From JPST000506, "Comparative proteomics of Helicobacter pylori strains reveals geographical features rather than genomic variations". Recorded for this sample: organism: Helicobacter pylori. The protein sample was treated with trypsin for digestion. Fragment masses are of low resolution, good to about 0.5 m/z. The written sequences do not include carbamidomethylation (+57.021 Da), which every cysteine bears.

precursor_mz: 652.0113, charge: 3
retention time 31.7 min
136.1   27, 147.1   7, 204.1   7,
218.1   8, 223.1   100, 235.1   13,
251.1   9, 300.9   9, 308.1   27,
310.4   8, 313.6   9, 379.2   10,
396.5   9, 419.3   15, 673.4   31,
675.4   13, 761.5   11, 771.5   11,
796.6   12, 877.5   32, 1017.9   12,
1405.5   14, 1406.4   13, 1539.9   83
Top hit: LHTKEEVLENCRNIAK (99%)
PTMs: only the fixed ones
Formula: C82H140N26O27S
Bonds covered: 6 of 15
Protein: Aliphatic amidase (amiE, A0A2A6X245)
Species: Helicobacter pylori
Annotated peaks: 223.1: a2 | 673.4: y11++ | 419.3: b7++ | 761.5: y6 | 251.1: b2 | 218.1: y2 | 147.1: y1